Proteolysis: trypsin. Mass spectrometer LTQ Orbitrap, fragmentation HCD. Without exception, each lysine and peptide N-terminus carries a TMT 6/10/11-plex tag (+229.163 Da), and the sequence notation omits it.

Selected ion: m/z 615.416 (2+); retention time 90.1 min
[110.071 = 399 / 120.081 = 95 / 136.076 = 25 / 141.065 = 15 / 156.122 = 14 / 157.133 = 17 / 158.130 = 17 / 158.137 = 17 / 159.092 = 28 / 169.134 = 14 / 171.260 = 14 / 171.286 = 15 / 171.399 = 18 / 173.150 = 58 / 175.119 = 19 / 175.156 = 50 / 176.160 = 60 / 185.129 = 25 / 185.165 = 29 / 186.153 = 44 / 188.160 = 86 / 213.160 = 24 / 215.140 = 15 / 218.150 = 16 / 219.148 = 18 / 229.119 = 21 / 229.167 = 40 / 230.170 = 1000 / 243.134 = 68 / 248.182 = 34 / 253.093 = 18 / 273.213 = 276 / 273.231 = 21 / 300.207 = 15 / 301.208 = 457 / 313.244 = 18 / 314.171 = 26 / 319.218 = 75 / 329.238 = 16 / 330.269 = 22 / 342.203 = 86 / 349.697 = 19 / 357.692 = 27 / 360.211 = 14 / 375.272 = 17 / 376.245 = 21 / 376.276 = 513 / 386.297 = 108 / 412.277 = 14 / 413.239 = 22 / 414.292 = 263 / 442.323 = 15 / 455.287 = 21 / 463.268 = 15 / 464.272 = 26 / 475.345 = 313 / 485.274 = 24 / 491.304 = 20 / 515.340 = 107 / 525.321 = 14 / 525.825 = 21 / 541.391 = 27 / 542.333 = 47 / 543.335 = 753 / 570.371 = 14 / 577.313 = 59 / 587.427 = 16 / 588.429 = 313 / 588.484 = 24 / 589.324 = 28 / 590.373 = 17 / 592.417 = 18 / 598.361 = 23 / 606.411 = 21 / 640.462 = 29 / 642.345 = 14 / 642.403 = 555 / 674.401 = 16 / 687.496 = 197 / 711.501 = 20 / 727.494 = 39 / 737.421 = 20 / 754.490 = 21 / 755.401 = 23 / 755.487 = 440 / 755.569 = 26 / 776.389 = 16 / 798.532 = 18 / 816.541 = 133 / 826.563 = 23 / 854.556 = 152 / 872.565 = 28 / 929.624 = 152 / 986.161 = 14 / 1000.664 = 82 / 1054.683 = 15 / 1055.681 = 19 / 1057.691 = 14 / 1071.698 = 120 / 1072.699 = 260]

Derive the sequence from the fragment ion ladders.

The precursor ion at m/z 615.416 carries charge 2+, so its neutral mass is 1228.817 Da.

y-ion ladder, read starting at the C-terminus, from H2O plus a proton (19.018):
y1 376.276: +357.258 = K(+229.16)
y2 475.345: +99.069 = V
y3 588.429: +113.084 = L/I
y4 687.496: +99.067 = V
y5 816.541: +129.045 = E
y6 929.624: +113.083 = L/I
From the final y ion to the whole peptide (MH+): 300.20 = A with the terminal +229.16

b series, read from the N-terminus, starting from a proton (1.007):
b1 301.208: +300.201 = A with the terminal +229.16
b2 414.292: +113.084 = L/I
b3 543.335: +129.043 = E
b4 642.403: +99.068 = V
b5 755.487: +113.084 = L/I
b6 854.556: +99.069 = V
The last b ion falls 357.26 short of MH+ minus water, which corresponds to K(+229.16)

The match is ALEVLVK (calculated mass 1228.816 Da). The mass differences alone cannot distinguish L from I.

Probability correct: 99%
Identified fragments:
230.170 → cleaved tag
543.335 → b3
642.403 → b4
376.276 → y1
301.208 → b1
755.487 → b5
588.429 → y3
475.345 → y2
273.213 → a1
414.292 → b2
687.496 → y4
854.556 → b6
929.624 → y6
816.541 → y5
386.297 → a2
515.340 → a3
342.203 → internal LEV
243.134 → internal LE
727.494 → a5
185.165 → internal VL-CO
213.160 → internal VL
826.563 → a6
229.119 → internal EV
455.287 → internal LEVL
606.411 → p-H2O²⁺
798.532 → y5-H2O
215.140 → internal LE-CO
525.321 → b3-H2O